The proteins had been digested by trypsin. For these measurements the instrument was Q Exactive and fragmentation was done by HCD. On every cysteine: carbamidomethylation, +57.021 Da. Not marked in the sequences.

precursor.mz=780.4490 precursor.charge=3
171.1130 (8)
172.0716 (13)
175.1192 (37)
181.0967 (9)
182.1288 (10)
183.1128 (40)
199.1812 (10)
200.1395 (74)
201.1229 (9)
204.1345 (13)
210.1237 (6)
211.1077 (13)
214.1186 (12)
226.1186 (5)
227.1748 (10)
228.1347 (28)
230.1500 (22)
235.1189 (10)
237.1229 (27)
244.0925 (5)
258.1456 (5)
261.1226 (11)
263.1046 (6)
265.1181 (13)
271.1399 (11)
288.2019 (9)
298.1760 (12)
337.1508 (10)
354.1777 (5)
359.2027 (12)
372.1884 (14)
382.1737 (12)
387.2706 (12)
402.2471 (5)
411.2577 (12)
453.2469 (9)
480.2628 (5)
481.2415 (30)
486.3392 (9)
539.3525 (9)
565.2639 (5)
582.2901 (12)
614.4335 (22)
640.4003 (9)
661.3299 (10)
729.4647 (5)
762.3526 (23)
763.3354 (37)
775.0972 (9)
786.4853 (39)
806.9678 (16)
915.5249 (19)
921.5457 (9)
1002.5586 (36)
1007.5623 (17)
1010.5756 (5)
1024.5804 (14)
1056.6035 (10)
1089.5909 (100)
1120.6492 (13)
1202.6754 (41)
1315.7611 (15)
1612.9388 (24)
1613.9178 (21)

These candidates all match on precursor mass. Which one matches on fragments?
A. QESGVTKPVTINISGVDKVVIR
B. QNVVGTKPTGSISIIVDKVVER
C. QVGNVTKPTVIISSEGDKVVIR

C; QVGNVTKPTVIISSEGDKVVIR.

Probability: 99%
Identified fragments: 172.0716 is internal GN | 175.1192 is y1 | 183.1128 is internal VT-18 | 199.1812 is internal II-28 | 200.1395 is a2 | 201.1229 is internal VT | 210.1237 is b2-18 | 211.1077 is b2-17 | 214.1186 is internal NV | 227.1748 is internal II | 228.1347 is b2 | 230.1500 is internal TK | 271.1399 is internal VGN | 288.2019 is y2 | 298.1760 is internal PTV | 372.1884 is internal GNVT | 382.1737 is b4-17 | 387.2706 is y3 | 411.2577 is internal PTVI | 480.2628 is b5-18 | 481.2415 is b5-17 | 486.3392 is y4 | 582.2901 is b6-17 | 614.4335 is y5 | 729.4647 is y6 | 786.4853 is y7 | 806.9678 is y15(2+) | 915.5249 is y8 | 921.5457 is y17(2+) | 1002.5586 is y9 | 1007.5623 is b10-17 | 1024.5804 is b10 | 1056.6035 is y20(2+) | 1089.5909 is y10 | 1120.6492 is b11-17 | 1202.6754 is y11 | 1315.7611 is y12 | 1612.9388 is y15